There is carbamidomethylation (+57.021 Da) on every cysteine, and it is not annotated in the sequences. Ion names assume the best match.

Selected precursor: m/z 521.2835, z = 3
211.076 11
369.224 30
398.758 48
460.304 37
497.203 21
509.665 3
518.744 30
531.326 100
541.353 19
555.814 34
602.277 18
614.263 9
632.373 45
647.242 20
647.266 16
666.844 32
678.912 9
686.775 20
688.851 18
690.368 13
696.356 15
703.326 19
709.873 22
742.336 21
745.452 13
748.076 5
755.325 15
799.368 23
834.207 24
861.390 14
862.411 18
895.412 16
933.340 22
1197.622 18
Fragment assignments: 531.326 is y5; 632.373 is y6; 799.368 is b9-H2O; 703.326 is b8; 602.277 is b7; 696.356 is y14++; 745.452 is y7
Proposed sequence: AVASSDATNITATIAR (90%)
Mods: none
Chemical formula: C64H112N20O25
Calculated monoisotopic mass: 1560.8107 Da
Error: +11.5 ppm
Intensity explained: 30%
Cleavages seen: 6 of 15
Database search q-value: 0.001
Protein match: Acyl-CoA dehydrogenase (CHLRE_16g675850v5, A0A2K3CVE5)
Measured neutral mass: 1560.829 Da
Residues the ladder does not order: A1-V2, A3-A7, A12-R16

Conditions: The origin of the sample is Chlamydomonas reinhardtii. Conditions of this sample: material: purified mitochondria; extract: immunoprecipitation eluate. Digestion was done with trypsin. The instrument in this experiment was Q Exactive.